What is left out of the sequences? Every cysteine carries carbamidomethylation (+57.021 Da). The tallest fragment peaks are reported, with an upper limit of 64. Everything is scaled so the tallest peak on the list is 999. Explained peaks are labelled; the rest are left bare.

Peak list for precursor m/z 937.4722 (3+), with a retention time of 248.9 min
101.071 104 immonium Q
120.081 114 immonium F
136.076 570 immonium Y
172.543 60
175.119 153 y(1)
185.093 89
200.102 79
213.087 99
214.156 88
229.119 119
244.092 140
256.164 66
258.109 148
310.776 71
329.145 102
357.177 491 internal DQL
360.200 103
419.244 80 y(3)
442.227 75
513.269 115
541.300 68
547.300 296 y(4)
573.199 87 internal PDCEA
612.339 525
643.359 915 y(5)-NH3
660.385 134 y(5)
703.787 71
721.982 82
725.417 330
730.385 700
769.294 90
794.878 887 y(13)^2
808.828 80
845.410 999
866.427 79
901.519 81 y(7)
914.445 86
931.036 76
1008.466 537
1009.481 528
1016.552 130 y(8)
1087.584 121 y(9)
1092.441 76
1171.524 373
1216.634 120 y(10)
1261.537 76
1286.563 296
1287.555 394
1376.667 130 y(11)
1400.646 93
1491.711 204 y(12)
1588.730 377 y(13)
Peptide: [+43.0058]-GYSIFVVKGDLPDCEADQLLQMIR (confidence 90%)
Chemical formula: C123H196N32O39S2
Precursor error: +6.0 ppm
From protein: Ataxin-3 (ATXN3, P54252)
Taxon: Homo sapiens

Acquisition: Sample: Homo sapiens. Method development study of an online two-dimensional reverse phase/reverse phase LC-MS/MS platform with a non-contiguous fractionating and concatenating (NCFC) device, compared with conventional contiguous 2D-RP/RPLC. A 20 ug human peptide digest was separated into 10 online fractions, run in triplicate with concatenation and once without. Note that fragmentation was by HCD.